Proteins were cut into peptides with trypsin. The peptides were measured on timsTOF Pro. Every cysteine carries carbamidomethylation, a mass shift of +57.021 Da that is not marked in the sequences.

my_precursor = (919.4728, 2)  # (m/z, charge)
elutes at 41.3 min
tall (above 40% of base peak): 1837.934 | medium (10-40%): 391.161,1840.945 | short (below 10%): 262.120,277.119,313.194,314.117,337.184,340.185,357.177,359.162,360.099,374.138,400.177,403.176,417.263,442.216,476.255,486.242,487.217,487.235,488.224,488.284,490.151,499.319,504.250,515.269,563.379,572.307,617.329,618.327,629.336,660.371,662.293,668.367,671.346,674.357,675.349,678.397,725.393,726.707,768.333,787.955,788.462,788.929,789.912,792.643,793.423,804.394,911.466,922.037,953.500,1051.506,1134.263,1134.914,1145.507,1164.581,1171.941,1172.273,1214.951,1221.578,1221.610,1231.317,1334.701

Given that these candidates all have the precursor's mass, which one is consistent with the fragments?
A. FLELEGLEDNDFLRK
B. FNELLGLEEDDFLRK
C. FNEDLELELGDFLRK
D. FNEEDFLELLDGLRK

Chosen: B (FNELLGLEEDDFLRK).

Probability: 99%
Peak identities: 262.120 = b2; 357.177 = internal NEL; 374.138 = b3-NH3; 391.161 = b3; 417.263 = internal FLR; 476.255 = a4; 486.242 = b4-H2O; 487.217 = b4-NH3; 504.250 = b4; 617.329 = b5; 660.371 = y5-H2O; 674.357 = b6; 678.397 = y5; 788.929 = y13 2+; 793.423 = y6; 1051.506 = y8; 1164.581 = y9; 1221.610 = y10; 1334.701 = y11; 1837.934 = precursor